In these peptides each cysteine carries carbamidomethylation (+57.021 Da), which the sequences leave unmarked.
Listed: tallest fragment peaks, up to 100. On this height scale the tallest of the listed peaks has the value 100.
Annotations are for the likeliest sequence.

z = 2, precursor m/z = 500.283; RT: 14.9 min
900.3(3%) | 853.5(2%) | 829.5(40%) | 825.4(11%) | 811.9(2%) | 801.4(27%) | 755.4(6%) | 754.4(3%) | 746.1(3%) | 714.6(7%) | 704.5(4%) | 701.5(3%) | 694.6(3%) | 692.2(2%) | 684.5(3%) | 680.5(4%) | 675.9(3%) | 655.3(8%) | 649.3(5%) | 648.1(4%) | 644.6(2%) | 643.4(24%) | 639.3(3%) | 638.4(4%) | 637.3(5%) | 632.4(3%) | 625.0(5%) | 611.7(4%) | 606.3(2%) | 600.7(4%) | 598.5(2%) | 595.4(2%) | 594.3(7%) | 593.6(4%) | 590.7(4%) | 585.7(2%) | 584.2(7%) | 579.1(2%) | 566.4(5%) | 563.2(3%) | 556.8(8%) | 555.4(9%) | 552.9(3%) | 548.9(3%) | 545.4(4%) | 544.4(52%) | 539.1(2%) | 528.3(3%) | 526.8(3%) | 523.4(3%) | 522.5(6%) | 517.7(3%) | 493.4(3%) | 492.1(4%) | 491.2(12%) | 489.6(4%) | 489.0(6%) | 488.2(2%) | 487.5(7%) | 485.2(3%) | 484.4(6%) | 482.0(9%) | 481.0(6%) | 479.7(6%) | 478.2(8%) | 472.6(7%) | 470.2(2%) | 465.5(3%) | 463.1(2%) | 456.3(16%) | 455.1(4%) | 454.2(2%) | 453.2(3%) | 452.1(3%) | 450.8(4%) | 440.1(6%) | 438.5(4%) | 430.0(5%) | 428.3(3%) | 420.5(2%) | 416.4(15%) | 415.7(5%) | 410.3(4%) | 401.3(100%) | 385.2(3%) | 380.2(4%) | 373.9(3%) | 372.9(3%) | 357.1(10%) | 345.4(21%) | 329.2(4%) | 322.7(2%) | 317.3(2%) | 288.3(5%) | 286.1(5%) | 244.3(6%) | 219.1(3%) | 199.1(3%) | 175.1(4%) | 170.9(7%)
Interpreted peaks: 175.1: y1 | 288.3: y2 | 345.4: y3 | 416.4: y4 | 544.4: y5 | 643.4: y6 | 829.5: y8 | 286.1: b3 | 357.1: b4 | 456.3: b5 | 655.3: b7 | 825.4: b9 | 329.2: a4 | 491.2: precursor-H2O 2+ | 545.4: y5 13C
Call: VADAVQAGIR
Confidence in the match: 99%
Modified residues: none; Intensity explained: 34%; Cleavages seen: 8 of 9; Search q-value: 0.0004; Species: Anaerotignum neopropionicum; Observed mass: 998.551 Da

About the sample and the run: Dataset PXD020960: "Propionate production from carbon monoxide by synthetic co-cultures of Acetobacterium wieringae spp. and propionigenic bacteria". The study covers Acetobacterium wieringae and Anaerotignum neopropionicum DSM 3847. The peptides come from proteins digested with trypsin. The spectra come from LTQ Orbitrap, and fragmentation was by CID. Low-resolution MS/MS; allow 0.5 m/z on fragment masses.